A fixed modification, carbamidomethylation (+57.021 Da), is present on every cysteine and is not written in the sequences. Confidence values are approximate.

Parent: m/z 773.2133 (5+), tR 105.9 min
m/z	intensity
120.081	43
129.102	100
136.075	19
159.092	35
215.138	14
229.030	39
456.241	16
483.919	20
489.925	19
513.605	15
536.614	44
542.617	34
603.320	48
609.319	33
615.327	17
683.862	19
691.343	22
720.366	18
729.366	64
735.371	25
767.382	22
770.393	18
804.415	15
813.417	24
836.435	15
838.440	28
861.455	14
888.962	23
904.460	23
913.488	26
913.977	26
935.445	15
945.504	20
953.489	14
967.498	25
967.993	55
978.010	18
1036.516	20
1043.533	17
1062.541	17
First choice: KQLGAAERDFIHTASISFLTPLRNFLEGDWKTIS, very likely, 90%
Modified residues: none
Precursor mass error: +2.3 ppm
Matched intensity: 43%
Backbone bonds with an ion: 11 of 33
Source protein: Endophilin-B2 (SH3GLB2, Q9NR46)
Location: 123-156
Measured neutral mass: 3861.030 Da
Order not fixed by the main ion series: K1-I11, P21-L26, E27-S34
Peak labels:
- y8, 935.445
- y14(2+), 838.440
- y15(2+) +T, 888.962
- y16(2+) +L, 945.504
- y18(2+) +SF, 1062.541
- b11(2+), 615.327
- b12(2+) +H, 683.862
- b12(3+), 456.241
- b13(3+) +T, 489.925
- b14(3+) +A, 513.605
- b15(2+) +S, 813.417
- b15(3+), 542.617
- b17(2+) +IS, 913.488
- b17(3+), 609.319
- b2-H2O(2+), 120.081
- b15-H2O(2+), 804.415
- b16-NH3(2+), 861.455
- b17-H2O(2+), 904.460
- b18-H2O(2+), 978.010
- int LT, 215.138
- immonium W, 159.092

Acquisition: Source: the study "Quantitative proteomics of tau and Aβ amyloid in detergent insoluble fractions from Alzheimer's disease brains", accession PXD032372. Species sampled: Homo sapiens. Sample conditions: material: frontal cortex; clinical group: Alzheimer's disease. Digestion protease: Lys-N. Instrument used: Orbitrap Eclipse. Fragmentation used: HCD.